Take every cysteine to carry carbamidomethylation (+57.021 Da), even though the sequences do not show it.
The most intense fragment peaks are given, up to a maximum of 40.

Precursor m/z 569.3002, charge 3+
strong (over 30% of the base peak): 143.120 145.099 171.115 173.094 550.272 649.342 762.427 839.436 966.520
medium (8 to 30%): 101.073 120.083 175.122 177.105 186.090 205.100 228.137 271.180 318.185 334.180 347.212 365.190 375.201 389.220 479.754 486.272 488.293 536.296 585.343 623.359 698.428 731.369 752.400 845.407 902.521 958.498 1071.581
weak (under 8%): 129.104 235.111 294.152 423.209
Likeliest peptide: TAESFVLINGQHAYR
Est. probability: 0.99
Modified residues: none; Formula: C76H116N22O23; Monoisotopic mass: 1704.8584 Da; Precursor error: +11.9 ppm; Protein: D-alanine--D-alanyl carrier protein ligase (dltA, A0A1D2LZF9); Species: Brochothrix thermosphacta
Explained peaks: a2 at 145.099, b12++ at 649.342, b2 at 173.094, y7 at 845.407, imm(F) at 120.083, y8 at 958.498, y9 at 1071.581, y9++ at 536.296, imm(Q) at 101.073, y6 at 731.369, internal-SFV at 334.180, y1 at 175.122, y8++ at 479.754, y7++ at 423.209
Another precursor seems to contribute: GAGISETFTVR (2+), giving b3 at 186.090, y5 at 623.359, y6 at 752.400, y7 at 839.436

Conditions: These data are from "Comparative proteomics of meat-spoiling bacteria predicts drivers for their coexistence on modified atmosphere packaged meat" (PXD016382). Sample conditions: material: bacterial cells; medium: meat simulation medium; time: exponential growth phase. Protein cleavage by trypsin. Instrument = Q Exactive HF-X; fragmentation = HCD.